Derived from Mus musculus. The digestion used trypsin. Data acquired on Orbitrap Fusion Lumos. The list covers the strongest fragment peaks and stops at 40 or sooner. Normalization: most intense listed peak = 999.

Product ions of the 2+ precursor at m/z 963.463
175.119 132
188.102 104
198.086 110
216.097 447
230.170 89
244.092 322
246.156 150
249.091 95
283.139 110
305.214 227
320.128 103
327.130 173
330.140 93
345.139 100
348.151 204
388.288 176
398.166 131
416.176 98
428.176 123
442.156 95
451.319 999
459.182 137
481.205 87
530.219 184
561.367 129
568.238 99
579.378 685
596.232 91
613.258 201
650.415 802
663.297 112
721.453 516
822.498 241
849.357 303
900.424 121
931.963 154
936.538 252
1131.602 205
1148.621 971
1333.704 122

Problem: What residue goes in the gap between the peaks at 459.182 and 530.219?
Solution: Difference 71.037, in line with alanine (A) (residue mass 71.037).

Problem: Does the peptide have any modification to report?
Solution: Yes, the peptide bears oxidation on M7 and a TMTpro tag on K15.

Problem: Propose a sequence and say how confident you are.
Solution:
1. NTDQATM[Oxidation]PDNTAAQK[TMTpro] (secure)

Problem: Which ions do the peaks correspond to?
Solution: 188.102 (a2) | 198.086 (b2-H2O) | 216.097 (b2) | 244.092 (int. DQ) | 249.091 (int. TM[Oxidation]) | 305.214 (intact tag) | 320.128 (int. ATM[Oxidation]) | 327.130 (int. PDN) | 345.139 (int. TDQ) | 416.176 (int. TDQA) | 428.176 (int. PDNT) | 442.156 (b4-NH3) | 451.319 (y1) | 459.182 (b4) | 530.219 (b5) | 561.367 (y2-H2O) | 579.378 (y2) | 613.258 (b6-H2O) | 650.415 (y3) | 721.453 (y4) | 822.498 (y5) | 936.538 (y6) | 1131.602 (y8-NH3) | 1148.621 (y8)

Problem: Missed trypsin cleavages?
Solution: There are none.

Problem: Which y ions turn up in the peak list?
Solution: y1, y2, y3, y4, y5, y6 and y8.